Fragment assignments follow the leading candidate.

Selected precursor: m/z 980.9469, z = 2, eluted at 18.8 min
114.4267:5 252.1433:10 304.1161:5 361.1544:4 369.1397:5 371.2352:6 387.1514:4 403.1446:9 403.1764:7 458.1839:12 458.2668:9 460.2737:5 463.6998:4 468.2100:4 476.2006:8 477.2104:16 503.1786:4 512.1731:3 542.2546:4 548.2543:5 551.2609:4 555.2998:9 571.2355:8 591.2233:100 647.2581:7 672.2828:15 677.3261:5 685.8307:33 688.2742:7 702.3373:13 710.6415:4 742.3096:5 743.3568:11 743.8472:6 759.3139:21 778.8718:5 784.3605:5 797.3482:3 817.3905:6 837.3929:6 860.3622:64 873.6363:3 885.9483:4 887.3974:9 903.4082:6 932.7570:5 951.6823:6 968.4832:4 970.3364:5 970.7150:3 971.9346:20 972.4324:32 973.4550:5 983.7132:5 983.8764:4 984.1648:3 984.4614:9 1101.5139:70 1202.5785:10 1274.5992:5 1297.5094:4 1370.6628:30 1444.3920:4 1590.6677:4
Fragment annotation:
371.2352,y3 +PVR
458.2668,y4 +S
702.3373,y6 +ED
903.4082,y8 +SN
1101.5139,y10 +PT
551.2609,y10^2
1202.5785,y11 +T
1370.6628,y13 +PA
685.8307,y13^2
743.3568,y14^2 +D
778.8718,y15^2 +A
476.2006,b5
591.2233,b6 +D
688.2742,b7 +P
759.3139,b8 +A
860.3622,b9 +T
1590.6677,b16
542.2546,y10-H2O^2
677.3261,y13-NH3^2
387.1514,b4-H2O
458.1839,b5-H2O
971.9346,prec-H2O^2
972.4324,prec-NH3^2
403.1446,int(TDAD)
Best hit: TSTDADPATPTSNEDSPVR [good]
Theoretical neutral mass: 1959.8658 Da; Precursor error: +6.9 ppm; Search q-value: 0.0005; Measured neutral mass: 1959.879 Da; Residues whose order the peaks leave open: T1-D4, P10-T11, S12-N13, E14-D15, P17-R19

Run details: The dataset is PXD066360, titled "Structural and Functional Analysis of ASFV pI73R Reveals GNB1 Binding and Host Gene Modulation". Sample from Sus scrofa domesticus. The study characterises the African swine fever virus protein pI73R in wild boar lung cells. Cells overexpressing pI73R-GFP or GFP alone were compared by whole-proteome analysis, and GFP-trap affinity purification was used to map pI73R interactors in mock-infected and ASFV-infected cells. Sample details: strain: WSL (wild boar lung cell line); material: cells; genotype: overexpression of ASFV pI73R-GFP. For digestion, trypsin was used. Source instrument: timsTOF Pro.